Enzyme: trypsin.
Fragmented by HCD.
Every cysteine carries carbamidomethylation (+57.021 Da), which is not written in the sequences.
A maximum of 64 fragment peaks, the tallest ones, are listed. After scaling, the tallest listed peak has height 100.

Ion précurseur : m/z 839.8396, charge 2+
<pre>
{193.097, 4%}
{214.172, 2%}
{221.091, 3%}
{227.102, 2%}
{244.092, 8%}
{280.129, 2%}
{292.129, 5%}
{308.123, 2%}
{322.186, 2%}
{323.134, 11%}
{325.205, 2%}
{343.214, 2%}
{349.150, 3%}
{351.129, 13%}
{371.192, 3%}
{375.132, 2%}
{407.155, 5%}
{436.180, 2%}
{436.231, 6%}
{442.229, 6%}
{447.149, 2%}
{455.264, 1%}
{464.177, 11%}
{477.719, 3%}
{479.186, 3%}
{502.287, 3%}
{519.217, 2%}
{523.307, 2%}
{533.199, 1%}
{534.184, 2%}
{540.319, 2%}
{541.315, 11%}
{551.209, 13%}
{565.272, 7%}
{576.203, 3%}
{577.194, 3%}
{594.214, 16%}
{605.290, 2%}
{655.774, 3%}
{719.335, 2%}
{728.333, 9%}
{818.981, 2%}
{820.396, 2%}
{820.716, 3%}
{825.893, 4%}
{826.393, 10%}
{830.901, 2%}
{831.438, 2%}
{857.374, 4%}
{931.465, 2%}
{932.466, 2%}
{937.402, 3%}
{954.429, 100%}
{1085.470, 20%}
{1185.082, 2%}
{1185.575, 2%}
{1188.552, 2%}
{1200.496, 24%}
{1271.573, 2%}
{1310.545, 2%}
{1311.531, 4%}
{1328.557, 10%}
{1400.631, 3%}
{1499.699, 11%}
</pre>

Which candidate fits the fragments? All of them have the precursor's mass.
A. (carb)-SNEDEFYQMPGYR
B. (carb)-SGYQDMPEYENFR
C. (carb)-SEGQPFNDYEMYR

Which one? B, (carb)-SGYQDMPEYENFR. b and y ions matched to peaks: 0 for A, 13 for B and 0 for C.

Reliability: 99%
Ion assignments:
int GY-CO	193.097
int GY	221.091
int PE	227.102
int QD	244.092
int YQ	292.129
y2	322.186
a3	323.134
int GYQ	349.150
b3	351.129
int QDM	375.132
int YQD	407.155
y3	436.231
int GYQD	464.177
y7++	477.719
b4	479.186
y4	565.272
b5-H2O	576.203
b5	594.214
y10-H2O++	655.774
y5	728.333
y6	857.374
y7-NH3	937.402
y7	954.429
y8	1085.470
y9	1200.496
y10-H2O	1310.545
y10-NH3	1311.531
y10	1328.557